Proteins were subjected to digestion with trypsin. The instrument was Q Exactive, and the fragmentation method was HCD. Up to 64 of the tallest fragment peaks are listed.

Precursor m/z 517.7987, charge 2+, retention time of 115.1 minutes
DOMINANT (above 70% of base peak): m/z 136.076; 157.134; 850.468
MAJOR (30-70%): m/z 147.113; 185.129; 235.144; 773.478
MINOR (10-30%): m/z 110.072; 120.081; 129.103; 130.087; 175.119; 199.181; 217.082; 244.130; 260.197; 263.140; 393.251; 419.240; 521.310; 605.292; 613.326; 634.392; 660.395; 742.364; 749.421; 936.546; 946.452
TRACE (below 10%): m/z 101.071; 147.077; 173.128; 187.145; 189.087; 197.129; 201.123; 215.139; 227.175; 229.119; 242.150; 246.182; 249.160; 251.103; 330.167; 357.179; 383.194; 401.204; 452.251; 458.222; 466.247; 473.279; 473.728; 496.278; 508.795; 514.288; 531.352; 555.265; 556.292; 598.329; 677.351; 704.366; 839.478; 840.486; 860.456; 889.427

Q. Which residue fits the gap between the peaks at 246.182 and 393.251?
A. Subtraction gives 147.069, which matches the residue mass of phenylalanine (F) (147.068).

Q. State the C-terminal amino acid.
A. Lysine (K).

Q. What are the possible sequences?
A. ALTDIQFVK
Probability: 0.99
Other possibilities: -

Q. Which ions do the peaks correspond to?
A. 101.071 imm(Q) | 120.081 imm(F) | 129.103 y1-18 | 130.087 y1-17 | 147.113 y1 | 157.134 a2 | 185.129 b2 | 187.145 LT-28 internal | 189.087 TD-28 internal | 197.129 LT-18 internal | 201.123 DI-28 internal | 215.139 LT internal | 217.082 TD internal | 229.119 DI internal | 242.150 IQ internal | 246.182 y2 | 330.167 LTD internal | 357.179 DIQ internal | 383.194 b4-18 | 393.251 y3 | 401.204 b4 | 473.279 y8-18^2 | 496.278 b5-18 | 508.795 precursor-18^2 | 514.288 b5 | 521.310 y4 | 634.392 y5 | 749.421 y6 | 850.468 y7
Probably mixed in: ILTDYGFEGHPFR (3+), giving 175.119 y1 | 227.175 b2 | 419.240 y3 | 613.326 y5 | 742.364 y6 | 889.427 y7 | 946.452 y8